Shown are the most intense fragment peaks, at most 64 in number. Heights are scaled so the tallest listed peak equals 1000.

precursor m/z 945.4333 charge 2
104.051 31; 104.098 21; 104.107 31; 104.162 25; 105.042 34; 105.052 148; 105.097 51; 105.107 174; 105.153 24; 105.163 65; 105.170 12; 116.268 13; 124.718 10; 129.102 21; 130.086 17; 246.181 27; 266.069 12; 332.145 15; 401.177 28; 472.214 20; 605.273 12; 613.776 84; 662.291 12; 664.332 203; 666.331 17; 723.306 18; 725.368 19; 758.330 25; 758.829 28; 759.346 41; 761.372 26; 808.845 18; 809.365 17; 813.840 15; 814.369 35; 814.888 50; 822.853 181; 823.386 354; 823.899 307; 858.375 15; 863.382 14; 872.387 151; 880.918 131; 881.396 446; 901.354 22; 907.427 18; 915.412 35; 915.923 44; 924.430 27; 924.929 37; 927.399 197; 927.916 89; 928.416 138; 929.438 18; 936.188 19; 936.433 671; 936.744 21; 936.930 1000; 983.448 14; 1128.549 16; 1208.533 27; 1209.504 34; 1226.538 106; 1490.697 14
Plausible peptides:
1) EDRAPREEQDSMAEVK (prob. 0.99)
PTMs: none | Formula: C75H124N24O31S | Precursor mass error: -3.4 ppm | Intensity explained: 59% | Cleavages seen: 10 of 15 | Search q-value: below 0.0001 | Organism: Akkermansia muciniphila
Annotated peaks: 936.930: prec-NH3^2+; 936.433: prec-H2O^2+; 823.386: y14^2+; 664.332: y6; 822.853: b14^2+; 872.387: b15^2+; 880.918: y15^2+; 1226.538: b10; 613.776: b10^2+; 814.888: y14-NH3^2+; 1209.504: b10-NH3; 104.051: immonium M; 401.177: b3; 758.829: b13^2+ iso1; 1208.533: b10-H2O; 246.181: y2; 758.330: b13^2+; 129.102: y1-H2O; 472.214: b4; 725.368: b6; 907.427: y8; 130.086: y1-NH3; 813.840: b14-H2O^2+; 983.448: b8; 863.382: b15-H2O^2+

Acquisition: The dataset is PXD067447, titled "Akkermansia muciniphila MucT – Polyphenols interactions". The sample originates from Akkermansia muciniphila ATCC BAA-835. Sample conditions: strain: MucT (ATCC BAA-835); material: cells; medium: basal medium; treatment: vehicle control; time: 12 h. Enzyme: trypsin. The instrument was Orbitrap Exploris 480, and the fragmentation method was HCD.